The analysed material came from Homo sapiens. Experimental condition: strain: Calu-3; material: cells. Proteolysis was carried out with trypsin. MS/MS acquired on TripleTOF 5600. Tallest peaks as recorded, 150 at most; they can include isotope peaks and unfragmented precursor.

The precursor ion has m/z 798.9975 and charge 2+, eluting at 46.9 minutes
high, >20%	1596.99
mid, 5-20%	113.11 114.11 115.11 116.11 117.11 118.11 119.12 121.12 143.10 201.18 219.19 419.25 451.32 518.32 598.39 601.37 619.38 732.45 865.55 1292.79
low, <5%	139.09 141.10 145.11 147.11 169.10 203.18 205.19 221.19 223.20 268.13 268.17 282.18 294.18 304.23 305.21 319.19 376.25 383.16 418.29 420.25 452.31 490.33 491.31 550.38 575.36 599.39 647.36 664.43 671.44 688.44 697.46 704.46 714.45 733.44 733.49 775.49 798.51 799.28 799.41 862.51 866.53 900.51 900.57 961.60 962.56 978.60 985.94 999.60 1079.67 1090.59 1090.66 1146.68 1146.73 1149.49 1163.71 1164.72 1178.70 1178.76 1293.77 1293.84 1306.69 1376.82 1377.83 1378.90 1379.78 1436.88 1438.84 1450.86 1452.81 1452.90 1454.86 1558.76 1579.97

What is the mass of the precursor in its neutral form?
A neutral mass of 1595.980 Da follows from (m/z − 1.00728) × 2.

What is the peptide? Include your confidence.
1) (+304.21)-NVTLPAVFK(+304.21) | high, 99%

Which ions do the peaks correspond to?
y1+: 451.32
y2+: 598.39
y3+: 697.46
y5+: 865.55
y7+: 1079.67
y8+: 1178.76
b1+: 419.25
b2+: 518.32
b3+: 619.38
b4+: 732.45
b7+: 999.60
b8+: 1146.68
y6-NH3+: 961.60
b3-H2O+: 601.37
b4-H2O+: 714.45
a2+: 490.33
a4+: 704.46
parent+: 1596.99
int(LPA): 282.18
cleaved tag: 305.21
reporter ion: 113.11
reporter ion: 114.11
reporter ion: 115.11
reporter ion: 116.11
reporter ion: 117.11
reporter ion: 118.11
reporter ion: 119.12
reporter ion: 121.12
y2+ isotope: 599.39

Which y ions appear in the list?
y1, y2, y3, y5, y7 and y8.

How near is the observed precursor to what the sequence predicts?
Calc. m/z 799.0003, error -3.5 ppm.

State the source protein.
Large ribosomal subunit protein uL4 (RPL4, P36578), residues 21 to 29.